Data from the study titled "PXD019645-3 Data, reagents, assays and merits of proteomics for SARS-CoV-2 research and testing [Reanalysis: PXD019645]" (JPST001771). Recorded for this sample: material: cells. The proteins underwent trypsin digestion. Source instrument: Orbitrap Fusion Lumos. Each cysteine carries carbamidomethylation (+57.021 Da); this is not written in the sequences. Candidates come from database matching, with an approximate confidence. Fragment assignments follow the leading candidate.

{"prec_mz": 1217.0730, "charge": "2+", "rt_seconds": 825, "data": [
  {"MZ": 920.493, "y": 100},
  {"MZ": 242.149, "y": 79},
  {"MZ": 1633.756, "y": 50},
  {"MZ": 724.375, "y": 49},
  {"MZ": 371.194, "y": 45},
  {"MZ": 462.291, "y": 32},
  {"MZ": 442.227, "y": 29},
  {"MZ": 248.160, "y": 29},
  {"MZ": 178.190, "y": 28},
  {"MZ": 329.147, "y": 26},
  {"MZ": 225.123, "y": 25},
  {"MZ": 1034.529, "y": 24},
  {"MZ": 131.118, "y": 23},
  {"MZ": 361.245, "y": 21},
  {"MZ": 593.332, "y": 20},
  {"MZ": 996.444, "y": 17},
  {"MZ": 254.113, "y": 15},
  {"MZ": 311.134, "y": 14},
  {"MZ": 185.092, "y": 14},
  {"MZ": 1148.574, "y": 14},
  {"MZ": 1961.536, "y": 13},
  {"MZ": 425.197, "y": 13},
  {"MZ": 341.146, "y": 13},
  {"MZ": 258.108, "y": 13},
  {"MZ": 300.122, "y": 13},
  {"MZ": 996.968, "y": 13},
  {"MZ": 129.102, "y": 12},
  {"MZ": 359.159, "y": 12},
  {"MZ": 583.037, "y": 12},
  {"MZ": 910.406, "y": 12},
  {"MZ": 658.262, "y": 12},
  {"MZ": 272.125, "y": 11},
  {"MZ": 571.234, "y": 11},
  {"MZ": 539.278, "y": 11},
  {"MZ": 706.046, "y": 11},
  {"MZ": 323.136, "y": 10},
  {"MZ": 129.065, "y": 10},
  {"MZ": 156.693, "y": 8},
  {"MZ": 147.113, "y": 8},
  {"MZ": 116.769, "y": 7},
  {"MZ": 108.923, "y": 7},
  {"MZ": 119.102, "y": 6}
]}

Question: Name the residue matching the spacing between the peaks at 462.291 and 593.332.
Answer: The difference is 131.041, which corresponds to methionine (M), residue mass 131.040.

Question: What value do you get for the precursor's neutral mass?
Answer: That works out to 2432.131 Da: (m/z − 1.00728) × 2.

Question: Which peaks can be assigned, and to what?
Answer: 147.113 -> y_1 +K | 248.160 -> y_2 +T | 361.245 -> y_3 +L | 462.291 -> y_4 +T | 593.332 -> y_5 +M | 724.375 -> y_6 +M | 920.493 -> y_8 +PV | 1034.529 -> y_9 +N | 1148.574 -> y_10 +N | 1633.756 -> y_14 | 996.444 -> y_18^2 | 242.149 -> b_2 +LQ | 371.194 -> b_3 +E | 442.227 -> b_4 +A | 539.278 -> b_5 +P | 129.102 -> y_1-18 | 225.123 -> b_2-17 | 425.197 -> b_4-17 | 185.092 -> PS internal | 254.113 -> PSS-18 internal | 258.108 -> QE internal | 272.125 -> PSS internal | 311.134 -> QEA-18 internal | 329.147 -> QEA internal | 571.234 -> PSSSPD internal

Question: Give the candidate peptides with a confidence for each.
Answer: LQEAPSSSPDSWNNPVMMTLTK (prob. 99%)

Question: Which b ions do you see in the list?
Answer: b2, b3, b4 and b5.

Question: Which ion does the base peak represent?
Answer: m/z 920.493 is assigned as y_8, that is, the last 8 residues (PVMMTLTK), charge 1+.

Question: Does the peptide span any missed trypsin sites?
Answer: No site was missed.

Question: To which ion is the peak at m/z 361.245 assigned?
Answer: m/z 361.245 is assigned as y_3, that is, the last 3 residues (LTK), charge 1+.